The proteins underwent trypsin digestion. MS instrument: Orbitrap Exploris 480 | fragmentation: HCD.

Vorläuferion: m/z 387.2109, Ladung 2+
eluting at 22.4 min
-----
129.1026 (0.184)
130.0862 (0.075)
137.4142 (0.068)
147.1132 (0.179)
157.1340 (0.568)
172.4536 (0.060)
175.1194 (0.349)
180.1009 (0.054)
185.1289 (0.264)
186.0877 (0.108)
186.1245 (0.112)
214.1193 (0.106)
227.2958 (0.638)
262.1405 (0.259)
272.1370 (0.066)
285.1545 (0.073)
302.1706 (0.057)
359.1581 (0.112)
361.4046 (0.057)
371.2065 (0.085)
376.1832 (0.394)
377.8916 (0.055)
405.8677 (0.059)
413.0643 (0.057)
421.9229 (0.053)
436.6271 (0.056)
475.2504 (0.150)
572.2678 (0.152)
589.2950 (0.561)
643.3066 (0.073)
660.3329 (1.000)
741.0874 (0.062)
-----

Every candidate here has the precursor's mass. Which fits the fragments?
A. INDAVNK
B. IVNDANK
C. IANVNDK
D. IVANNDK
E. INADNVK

Candidate C. Series b and y, matched ions: 2 for A, 2 for B, 7 for C, 4 for D and 3 for E.

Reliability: very strong
Annotated peaks:
147.1132 y1
262.1405 y2
376.1832 y3
475.2504 y4
589.2950 y5
660.3329 y6
185.1289 b2
129.1026 y1-H2O
130.0862 y1-NH3
359.1581 y3-NH3
572.2678 y5-NH3
643.3066 y6-NH3
157.1340 a2
186.0877 AN internal
186.1245 NV-CO internal
214.1193 NV internal
285.1545 ANV internal